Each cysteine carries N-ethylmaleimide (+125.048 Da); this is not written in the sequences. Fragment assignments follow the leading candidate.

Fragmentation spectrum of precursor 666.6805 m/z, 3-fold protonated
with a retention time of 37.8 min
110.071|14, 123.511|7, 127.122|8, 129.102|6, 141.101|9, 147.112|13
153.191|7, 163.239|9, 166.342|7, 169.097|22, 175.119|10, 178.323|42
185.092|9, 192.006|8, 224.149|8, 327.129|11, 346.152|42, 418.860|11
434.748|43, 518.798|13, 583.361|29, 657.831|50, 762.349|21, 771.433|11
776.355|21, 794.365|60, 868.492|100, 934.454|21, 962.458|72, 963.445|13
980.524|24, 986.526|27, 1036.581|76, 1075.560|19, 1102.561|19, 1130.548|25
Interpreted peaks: y1 +R (175.12) | y5 (583.36) | y7 +ST (771.43) | y8 +P (868.49) | y8^2 (434.75) | y10 +PA (1036.58) | y10^2 (518.80) | b8 (794.37) | b10 +PA (962.46) | b12 +PA (1130.55) | b8-H2O (776.36) | int. PA-CO (141.10) | int. PA (169.10) | int. PS (185.09)
Top candidate: RSSSTSSTPAPAPSTPTIPR
Conf.: 90%
Theoretical neutral mass: 1997.0178 Da; Bond coverage: 6 of 19; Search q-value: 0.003; Precursor neutral mass: 1997.020 Da; Stretches of unproven order: R1-T8, P9-A10, P11-A12, S14-T15, P16-P19

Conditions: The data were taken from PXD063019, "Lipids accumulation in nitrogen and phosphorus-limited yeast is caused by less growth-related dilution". The study's record names Yarrowia lipolytica and Rhodotorula toruloides. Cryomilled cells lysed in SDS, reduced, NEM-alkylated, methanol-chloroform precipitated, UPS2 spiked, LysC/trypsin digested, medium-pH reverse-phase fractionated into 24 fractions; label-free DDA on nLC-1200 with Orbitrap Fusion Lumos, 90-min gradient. Sample details: strain: IFO0880; material: cells; method: label-free data-dependent acquisition, Orbitrap Fusion Lumos. The digestion used trypsin. Fragmentation used: HCD.